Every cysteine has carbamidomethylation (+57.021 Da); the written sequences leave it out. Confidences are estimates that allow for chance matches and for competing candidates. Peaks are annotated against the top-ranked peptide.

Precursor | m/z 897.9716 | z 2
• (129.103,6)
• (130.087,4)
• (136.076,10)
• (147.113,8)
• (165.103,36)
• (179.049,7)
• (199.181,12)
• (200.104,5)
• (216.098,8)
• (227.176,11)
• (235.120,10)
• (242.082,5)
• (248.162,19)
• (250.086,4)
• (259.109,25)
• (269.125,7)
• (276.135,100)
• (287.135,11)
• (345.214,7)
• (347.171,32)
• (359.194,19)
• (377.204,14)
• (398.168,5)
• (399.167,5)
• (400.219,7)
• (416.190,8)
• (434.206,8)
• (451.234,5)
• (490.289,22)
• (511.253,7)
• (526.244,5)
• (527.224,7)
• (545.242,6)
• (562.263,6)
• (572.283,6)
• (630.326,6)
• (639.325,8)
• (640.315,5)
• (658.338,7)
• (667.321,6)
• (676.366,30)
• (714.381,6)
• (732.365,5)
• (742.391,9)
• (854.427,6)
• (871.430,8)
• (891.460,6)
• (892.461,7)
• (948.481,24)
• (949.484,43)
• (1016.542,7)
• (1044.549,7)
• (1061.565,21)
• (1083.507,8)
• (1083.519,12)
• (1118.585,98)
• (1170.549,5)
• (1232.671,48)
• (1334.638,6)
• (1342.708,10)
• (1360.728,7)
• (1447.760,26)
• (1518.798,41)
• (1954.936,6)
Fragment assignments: {"y12": 1447.76, "b2": 235.12, "immonium Y": 136.08, "y11": 1334.64}
Proposed sequence: PHLIVLDEPTNYLDR
Confidence in the match: uncertain
Measured neutral mass: 1793.929 Da

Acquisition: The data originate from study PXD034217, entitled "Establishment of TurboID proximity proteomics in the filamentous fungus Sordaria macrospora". The sample was obtained from Sordaria macrospora. Mycelium ground in liquid nitrogen, lysed, SDS-denatured; biotinylated proteins enriched on Strep-Tactin Sepharose, short SDS-PAGE, in-gel trypsin digest, C18 StageTips; nanoLC C18 50 cm, Q Exactive HF, HCD, label-free quantification (MaxQuant). The sample: material: mycelium; medium: Sordaria Westergaard's medium with 50 nM biotin and 40 mg/L arginine; time: 4 days growth; treatment: biotin boost 10 µM, 30 min; extract: biotin affinity purification (Strep-Tactin). Digested with trypsin. For these measurements the instrument was Q Exactive HF. Peaks come from MaxQuant's processed lists, in which most multiply charged fragments are given as 1+.